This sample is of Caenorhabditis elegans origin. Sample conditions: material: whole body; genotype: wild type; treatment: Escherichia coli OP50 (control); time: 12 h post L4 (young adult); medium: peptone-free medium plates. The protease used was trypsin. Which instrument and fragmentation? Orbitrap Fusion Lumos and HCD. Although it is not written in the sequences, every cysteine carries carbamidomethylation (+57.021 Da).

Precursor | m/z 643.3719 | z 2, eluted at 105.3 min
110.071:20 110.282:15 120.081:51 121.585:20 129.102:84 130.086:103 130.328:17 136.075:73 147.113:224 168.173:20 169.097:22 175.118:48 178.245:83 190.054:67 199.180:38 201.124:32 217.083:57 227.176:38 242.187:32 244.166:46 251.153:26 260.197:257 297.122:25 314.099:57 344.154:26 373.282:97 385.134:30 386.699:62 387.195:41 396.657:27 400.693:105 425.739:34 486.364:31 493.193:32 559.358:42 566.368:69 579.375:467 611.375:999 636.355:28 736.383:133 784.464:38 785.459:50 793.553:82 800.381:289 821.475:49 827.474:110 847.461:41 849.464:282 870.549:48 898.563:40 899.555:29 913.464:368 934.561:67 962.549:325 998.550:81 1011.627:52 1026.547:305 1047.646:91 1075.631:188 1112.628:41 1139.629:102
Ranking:
1. (+42.01)-M(+15.99)M(+15.99)RPPIILLK, 99%
Chemical formula: C58H104N14O14S2; Calculated mass: 1284.7298 Da; Matched intensity: 66%; Species: Caenorhabditis elegans; Measured neutral mass: 1284.729 Da; Order taken from the database: M2-R3
Peak annotations: 129.102 [y1-H2O], 130.086 [y1-NH3], 147.113 [y1], 190.054 [b1], 242.187 [y2-H2O], 260.197 [y2], 344.154 [b5^2], 373.282 [y3], 400.693 [b6^2], 486.364 [y4], 493.193 [b3], 611.375 [prec-CH4SO^2], 736.383 [b6-CH4SO], 793.553 [y7], 800.381 [b6], 849.464 [b7-CH4SO], 913.464 [b7], 962.549 [b8-CH4SO], 998.550 [a8], 1026.547 [b8], 1075.631 [b9-CH4SO], 1139.629 [b9]